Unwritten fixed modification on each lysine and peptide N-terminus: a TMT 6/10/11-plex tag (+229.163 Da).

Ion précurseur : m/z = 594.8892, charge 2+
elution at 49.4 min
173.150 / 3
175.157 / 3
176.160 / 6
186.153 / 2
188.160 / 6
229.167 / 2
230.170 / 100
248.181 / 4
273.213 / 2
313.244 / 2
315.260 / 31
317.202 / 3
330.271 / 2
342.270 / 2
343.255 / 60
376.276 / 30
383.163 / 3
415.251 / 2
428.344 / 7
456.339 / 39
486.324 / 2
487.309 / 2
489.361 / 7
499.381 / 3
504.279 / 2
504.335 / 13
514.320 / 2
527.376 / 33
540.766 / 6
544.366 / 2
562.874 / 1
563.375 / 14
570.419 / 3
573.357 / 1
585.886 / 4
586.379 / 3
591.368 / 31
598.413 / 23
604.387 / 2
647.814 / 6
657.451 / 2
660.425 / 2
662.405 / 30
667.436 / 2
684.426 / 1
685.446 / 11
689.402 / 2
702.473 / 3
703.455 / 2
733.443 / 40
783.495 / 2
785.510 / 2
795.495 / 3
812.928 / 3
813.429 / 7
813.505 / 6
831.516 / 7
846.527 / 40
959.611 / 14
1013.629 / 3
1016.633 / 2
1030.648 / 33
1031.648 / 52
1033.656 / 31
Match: LLAASQK, confident, 99%
Modified residues: only the fixed ones; Calculated monoisotopic mass: 1187.7644 Da; Mass error: -0.4 ppm; Matched intensity: 68%; Cleavages seen: 6 of 6; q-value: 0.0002; Protein: ATPase H(+)-transporting accessory protein 2 (ATP6AP2, Q9VHG4); Protein positions: 223-229; Protein's organism: Drosophila melanogaster; Precursor neutral mass: 1187.764 Da; Order not shown by the fragments: none
Fragment matches: 376.276 (y1) | 504.335 (y2) | 591.368 (y3) | 662.405 (y4) | 733.443 (y5) | 846.527 (y6) | 343.255 (b1) | 456.339 (b2) | 527.376 (b3) | 598.413 (b4) | 685.446 (b5) | 813.505 (b6) | 486.324 (y2-18) | 487.309 (y2-17) | 573.357 (y3-18) | 415.251 (y6-17(2+)) | 667.436 (b5-18) | 795.495 (b6-18) | 315.260 (a1) | 428.344 (a2) | 499.381 (a3) | 570.419 (a4) | 657.451 (a5) | 785.510 (a6) | 585.886 (precursor-18(2+)) | 586.379 (precursor-17(2+)) | 230.170 (intact tag)

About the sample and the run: The material is from Drosophila melanogaster. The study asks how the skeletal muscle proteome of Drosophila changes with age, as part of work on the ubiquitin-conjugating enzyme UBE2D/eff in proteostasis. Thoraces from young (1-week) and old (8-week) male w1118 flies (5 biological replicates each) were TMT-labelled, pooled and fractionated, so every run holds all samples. Recorded for this sample: run type: fraction series; strain: w1118; material: thorax (skeletal muscle), male; mixed conditions: age 1 week and 8 weeks; fraction: 12. Proteins were cut into peptides with trypsin. The fragmentation method was HCD, and the measurements were made on Orbitrap Fusion.